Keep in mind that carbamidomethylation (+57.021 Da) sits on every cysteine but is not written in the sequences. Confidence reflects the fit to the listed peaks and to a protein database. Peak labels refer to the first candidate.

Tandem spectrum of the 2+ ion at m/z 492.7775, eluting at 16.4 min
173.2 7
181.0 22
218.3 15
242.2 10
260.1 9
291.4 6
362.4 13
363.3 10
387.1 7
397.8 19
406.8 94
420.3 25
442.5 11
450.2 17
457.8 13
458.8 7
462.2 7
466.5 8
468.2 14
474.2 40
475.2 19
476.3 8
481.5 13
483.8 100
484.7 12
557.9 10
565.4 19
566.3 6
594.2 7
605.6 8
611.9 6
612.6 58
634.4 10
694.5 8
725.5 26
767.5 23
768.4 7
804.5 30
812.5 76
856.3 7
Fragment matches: 291.4 = y3 +SGK, 362.4 = y4 +A, 612.6 = y6 +LH, 725.5 = y7 +I, 812.5 = y8 +S, 406.8 = y8 2+, 442.5 = y9 2+ +A, 173.2 = b2 +TA, 260.1 = b3 +S, 694.5 = b7, 594.2 = y6-H2O, 242.2 = b3-H2O, 605.6 = b6-H2O, 483.8 = p-H2O 2+
Proposed peptides:
1. TASILHASGK | firm
Formula: C42H73N13O14; Calculated mass: 983.5400 Da; Precursor error: +0.5 ppm; Bonds covered: 6 of 9; Measured neutral mass: 983.540 Da

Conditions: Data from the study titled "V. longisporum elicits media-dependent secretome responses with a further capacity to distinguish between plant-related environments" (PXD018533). The sample originates from Verticillium longisporum. Recorded for this sample: strain: Vl43; material: culture supernatant (exoproteome); medium: simulated xylem medium; time: 4 days in test medium after 4 days pre-culture. Protease: trypsin. Acquisition details: instrument LTQ Orbitrap Velos, fragmentation CID. Expect fragment mass errors of up to 0.5 m/z.